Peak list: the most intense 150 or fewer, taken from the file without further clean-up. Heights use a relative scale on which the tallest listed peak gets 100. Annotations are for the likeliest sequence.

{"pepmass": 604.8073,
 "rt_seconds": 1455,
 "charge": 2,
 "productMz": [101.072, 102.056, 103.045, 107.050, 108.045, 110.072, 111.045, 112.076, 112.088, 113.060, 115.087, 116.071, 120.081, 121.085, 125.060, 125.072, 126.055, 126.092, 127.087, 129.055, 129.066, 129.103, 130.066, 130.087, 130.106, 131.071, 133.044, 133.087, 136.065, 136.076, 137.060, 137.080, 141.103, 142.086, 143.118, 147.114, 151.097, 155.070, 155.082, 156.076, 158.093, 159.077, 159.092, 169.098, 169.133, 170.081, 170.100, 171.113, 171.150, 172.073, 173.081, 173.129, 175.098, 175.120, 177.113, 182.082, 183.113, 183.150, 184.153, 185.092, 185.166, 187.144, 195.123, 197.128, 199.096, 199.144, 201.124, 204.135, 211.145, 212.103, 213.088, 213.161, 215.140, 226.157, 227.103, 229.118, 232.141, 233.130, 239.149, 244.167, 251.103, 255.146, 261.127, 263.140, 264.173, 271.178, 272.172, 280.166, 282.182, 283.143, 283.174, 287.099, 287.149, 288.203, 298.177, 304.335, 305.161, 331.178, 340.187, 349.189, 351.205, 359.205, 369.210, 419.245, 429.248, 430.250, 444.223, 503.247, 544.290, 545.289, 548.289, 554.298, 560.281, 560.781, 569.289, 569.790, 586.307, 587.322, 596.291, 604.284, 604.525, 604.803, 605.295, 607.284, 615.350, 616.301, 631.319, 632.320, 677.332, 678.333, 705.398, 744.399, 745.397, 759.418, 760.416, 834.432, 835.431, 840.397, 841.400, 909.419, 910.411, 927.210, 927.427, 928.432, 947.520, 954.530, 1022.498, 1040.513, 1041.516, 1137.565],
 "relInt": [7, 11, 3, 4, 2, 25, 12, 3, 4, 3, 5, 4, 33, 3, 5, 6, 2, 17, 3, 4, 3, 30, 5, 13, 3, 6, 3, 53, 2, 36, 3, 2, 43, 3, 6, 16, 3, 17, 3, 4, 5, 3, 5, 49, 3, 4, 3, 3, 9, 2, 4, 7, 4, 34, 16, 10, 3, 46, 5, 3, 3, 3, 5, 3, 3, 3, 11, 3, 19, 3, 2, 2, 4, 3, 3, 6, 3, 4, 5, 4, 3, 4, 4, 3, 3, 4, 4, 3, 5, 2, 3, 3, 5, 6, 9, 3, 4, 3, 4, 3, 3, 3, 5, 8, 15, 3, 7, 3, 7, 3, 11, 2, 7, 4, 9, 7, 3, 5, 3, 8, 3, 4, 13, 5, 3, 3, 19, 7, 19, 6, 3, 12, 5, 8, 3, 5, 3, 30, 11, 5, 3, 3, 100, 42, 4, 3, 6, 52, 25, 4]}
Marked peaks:
175.120,y1+
288.203,y2+
419.245,y3+
548.289,y4+
677.332,y5+
840.397,y6+
927.427,y7+
1040.513,y8+
1137.565,y9+
569.289,y9++
169.098,b2+
282.182,b3+
369.210,b4+
158.093,y1-NH3+
271.178,y2-NH3+
909.419,y7-H2O+
1022.498,y8-H2O+
560.281,y9-H2O++
264.173,b3-H2O+
351.205,b4-H2O+
141.103,a2+
596.291,precursor-NH3++
604.803,precursor++
173.129,LS-CO internal
183.113,LS-H2O internal
183.150,PL-CO internal
201.124,LS internal
211.145,PL internal
251.103,SY internal
280.166,PLS-H2O internal
298.177,PLS internal
102.056,immonium E
112.088,immonium R-NH3
136.076,immonium Y
137.080,immonium Y iso1
170.100,b2+ iso1
184.153,PL-CO internal iso1
560.781,y9-H2O++ iso1
569.790,y9++ iso1
678.333,y5+ iso1
841.400,y6+ iso1
910.411,y7-H2O+ iso1
928.432,y7+ iso1
1041.516,y8+ iso1
Putative peptide: APLSYEEMLR
Est. probability: 99%
Elemental formula: C53H85N13O17S
Mass error: +7.7 ppm
Explained intensity: 51%
Precursor neutral mass: 1207.600 Da
Cleavage: one end was not made by the enzyme
Order not fixed by the main ion series: none

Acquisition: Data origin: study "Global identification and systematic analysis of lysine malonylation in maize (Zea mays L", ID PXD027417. Organism: Zea mays. The sample: strain: Qingnong-11; material: young leaves; time: four-leaf stage; setting: greenhouse, 25 °C; extract: anti-malonyllysine antibody enrichment of tryptic peptides. Proteins were subjected to digestion with trypsin. The peptide ions were fragmented by HCD; the mass spectrometer was Q Exactive Plus.